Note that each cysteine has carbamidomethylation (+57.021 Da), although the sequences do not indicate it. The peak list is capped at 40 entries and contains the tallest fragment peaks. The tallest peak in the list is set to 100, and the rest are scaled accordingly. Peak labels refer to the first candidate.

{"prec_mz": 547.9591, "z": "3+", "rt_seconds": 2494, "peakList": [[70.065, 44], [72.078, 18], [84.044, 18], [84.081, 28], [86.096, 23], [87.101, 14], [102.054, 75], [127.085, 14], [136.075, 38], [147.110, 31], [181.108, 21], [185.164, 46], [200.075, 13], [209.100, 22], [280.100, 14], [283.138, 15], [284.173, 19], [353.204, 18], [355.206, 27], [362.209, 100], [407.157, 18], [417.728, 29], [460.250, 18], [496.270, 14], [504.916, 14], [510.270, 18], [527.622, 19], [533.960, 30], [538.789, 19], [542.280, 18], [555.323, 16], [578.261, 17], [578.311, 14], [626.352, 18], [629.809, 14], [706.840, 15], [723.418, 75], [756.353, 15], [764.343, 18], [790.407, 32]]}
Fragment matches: 147.110 [y1] | 284.173 [y2] | 355.206 [y3] | 555.323 [y5] | 626.352 [y6] | 723.418 [y7] | 362.209 [y7++] | 629.809 [y12++] | 790.407 [b7] | 353.204 [y7-H2O++] | 417.728 [y8-H2O++] | 542.280 [prec-NH3+++] | 181.108 [int AH-CO] | 209.100 [int AH] | 407.157 [int GAYD] | 70.065 [imm(P)] | 72.078 [imm(V)] | 84.044 [imm(E-H2O)] | 84.081 [imm(K-NH3)] | 86.096 [imm(L/I)] | 102.054 [imm(E)] | 136.075 [imm(Y)]
Call: (+43.01)-LVKGAYDEPASIAHK (medium, 75%) / LVK(+43.01)GAYDEPASIAHK (very low, 10%)
These differ only in where the modification sits.
From protein: proline dehydrogenase (yusM, I3R1E5)
Residues: 159-173
Species: Haloferax mediterranei
Precursor neutral mass: 1640.855 Da

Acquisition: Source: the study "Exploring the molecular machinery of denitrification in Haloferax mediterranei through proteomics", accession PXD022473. Species of origin: Haloferax mediterranei ATCC 33500. Recorded for this sample: strain: R-4 (ATCC 33500); material: membrane fraction (detergent micelles); genotype: wild type; treatment: anaerobic with 50 mM nitrate (denitrifying); time: 6 days anaerobic incubation; medium: 20% salt water with 0.5% yeast extract; extract: Triton X-100 solubilised membrane proteins; method: reversed-phase peptide LC, positive ESI QTOF, Auto MS/MS. The digestion used trypsin. Ions fragmented via CID.